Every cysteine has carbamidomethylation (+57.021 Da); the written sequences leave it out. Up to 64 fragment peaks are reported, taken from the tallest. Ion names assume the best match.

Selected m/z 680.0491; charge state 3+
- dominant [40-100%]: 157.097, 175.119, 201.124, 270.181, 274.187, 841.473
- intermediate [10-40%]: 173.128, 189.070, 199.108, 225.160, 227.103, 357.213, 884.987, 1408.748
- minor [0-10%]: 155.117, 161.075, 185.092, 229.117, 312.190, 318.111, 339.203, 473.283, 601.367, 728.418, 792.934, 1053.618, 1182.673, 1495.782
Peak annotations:
157.10  b2
173.13  LS-CO internal
175.12  y1
185.09  SP internal
199.11  PE-CO internal
201.12  LS internal
227.10  PE internal
229.12  EV internal
270.18  b3
274.19  y2
339.20  b4-H2O
357.21  b4
601.37  y5
728.42  y13^2+
792.93  y14^2+
841.47  y15^2+
884.99  y16^2+
Candidates, best first:
- GVLSPEGSLQALREVVEVR [0.90]
PTMs: none
Calculated monoisotopic mass: 2037.1219 Da
Precursor neutral mass: 2037.125 Da

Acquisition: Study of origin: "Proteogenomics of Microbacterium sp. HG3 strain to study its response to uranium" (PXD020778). Sample organism: Microbacterium sp. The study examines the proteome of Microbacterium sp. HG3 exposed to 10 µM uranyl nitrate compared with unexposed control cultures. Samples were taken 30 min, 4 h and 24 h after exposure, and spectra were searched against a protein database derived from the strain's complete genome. Experimental condition: strain: HG3. Enzyme used for proteolysis: trypsin. What were the spectra measured on? Q Exactive HF.